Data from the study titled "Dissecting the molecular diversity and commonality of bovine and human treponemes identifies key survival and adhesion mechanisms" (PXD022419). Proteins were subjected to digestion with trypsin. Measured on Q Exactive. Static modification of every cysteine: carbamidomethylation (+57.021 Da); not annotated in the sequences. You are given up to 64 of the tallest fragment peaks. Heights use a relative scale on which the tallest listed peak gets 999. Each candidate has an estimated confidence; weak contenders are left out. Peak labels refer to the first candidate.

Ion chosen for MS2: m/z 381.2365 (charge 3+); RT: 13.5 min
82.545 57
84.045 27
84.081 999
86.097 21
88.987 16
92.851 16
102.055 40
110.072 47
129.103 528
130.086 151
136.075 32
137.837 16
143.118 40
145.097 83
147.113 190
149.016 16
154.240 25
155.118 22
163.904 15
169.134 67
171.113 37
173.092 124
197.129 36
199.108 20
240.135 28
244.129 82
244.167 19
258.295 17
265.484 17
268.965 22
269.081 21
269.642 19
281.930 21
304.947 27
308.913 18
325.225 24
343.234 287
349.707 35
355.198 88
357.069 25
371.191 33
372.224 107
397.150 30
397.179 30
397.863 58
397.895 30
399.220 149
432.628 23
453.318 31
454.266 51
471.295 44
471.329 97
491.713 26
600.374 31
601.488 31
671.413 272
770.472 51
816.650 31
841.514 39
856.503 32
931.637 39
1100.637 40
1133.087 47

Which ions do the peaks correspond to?
147.113 → y1+
343.234 → y3+
471.329 → y4+
600.374 → y5+
671.413 → y6+
770.472 → y7+
841.514 → y8+
372.224 → b4+
471.295 → b5+
129.103 → y1-H2O+
130.086 → y1-NH3+
325.225 → y3-H2O+
453.318 → y4-H2O+
355.198 → b4-NH3+
454.266 → b5-NH3+
244.129 → TAA internal
371.191 → AVAE internal
84.045 → imm(E-H2O)
84.081 → imm(K-NH3)
102.055 → imm(E)

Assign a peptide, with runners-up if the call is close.
KTAAVAEKPVK
Match confidence: firm, 99%
Alternatives: none

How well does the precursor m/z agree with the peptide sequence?
Using the theoretical m/z of 381.2362, one obtains an error of +0.9 ppm.

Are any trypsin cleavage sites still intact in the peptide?
Count: 1. Location: after K1.

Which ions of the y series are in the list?
y1, y3, y4, y5, y6, y7 and y8.